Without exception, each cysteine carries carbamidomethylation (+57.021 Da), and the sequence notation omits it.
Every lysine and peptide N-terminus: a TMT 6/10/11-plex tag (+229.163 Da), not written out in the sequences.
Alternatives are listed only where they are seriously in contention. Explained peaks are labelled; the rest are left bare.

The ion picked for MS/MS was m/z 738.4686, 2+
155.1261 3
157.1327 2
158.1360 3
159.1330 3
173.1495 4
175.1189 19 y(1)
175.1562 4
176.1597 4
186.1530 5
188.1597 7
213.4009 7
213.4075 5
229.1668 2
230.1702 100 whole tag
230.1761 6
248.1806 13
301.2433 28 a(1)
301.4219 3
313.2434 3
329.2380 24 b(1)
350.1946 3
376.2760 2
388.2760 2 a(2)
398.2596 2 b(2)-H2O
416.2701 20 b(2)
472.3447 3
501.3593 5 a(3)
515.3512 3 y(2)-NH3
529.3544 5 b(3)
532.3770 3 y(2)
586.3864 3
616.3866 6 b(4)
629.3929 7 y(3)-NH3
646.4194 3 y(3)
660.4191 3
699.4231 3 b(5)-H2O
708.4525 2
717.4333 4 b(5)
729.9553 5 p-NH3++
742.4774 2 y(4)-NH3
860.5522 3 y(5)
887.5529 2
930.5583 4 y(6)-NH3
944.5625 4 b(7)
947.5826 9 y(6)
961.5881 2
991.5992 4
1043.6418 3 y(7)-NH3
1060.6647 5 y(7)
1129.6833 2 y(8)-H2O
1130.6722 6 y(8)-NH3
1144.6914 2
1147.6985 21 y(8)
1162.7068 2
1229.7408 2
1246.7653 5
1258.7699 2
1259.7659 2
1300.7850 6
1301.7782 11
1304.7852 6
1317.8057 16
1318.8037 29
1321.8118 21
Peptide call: VSISTLNKR
Estimated probability: 0.99
Mods: only the fixed ones; Molecular formula: C59[13C]8H120N16[15N]2O18; Monoisotopic mass: 1474.9237 Da; Precursor mass error: -0.7 ppm; Backbone bonds with an ion: 8 of 8; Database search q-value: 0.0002; Source protein: Neuronal growth regulator 1 (Negr1, Q80Z24); Species: Mus musculus; Order not fixed by the main ion series: none

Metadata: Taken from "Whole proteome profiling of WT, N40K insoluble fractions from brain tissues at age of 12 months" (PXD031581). Sample: Mus musculus. Insoluble proteome of hippocampus from 12-month-old wild-type and N40K transgenic mice (splicing-related Alzheimer's disease model) was profiled to find protein changes in insoluble fractions. Samples were TMT-multiplexed and fractionated by basic pH reverse-phase chromatography before LC-MS/MS. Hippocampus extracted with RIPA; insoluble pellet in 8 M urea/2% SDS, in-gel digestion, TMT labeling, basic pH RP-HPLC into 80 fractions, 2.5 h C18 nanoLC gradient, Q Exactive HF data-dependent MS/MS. Recorded for this sample: run type: fraction series; material: hippocampus; time: 12 months of age; extract: RIPA-insoluble fraction (8 M urea, 2% SDS); tmt mix: wild type and N40K transgenic; fraction: 30. The sample was digested using trypsin. The instrument was Q Exactive HF, and the fragmentation method was HCD.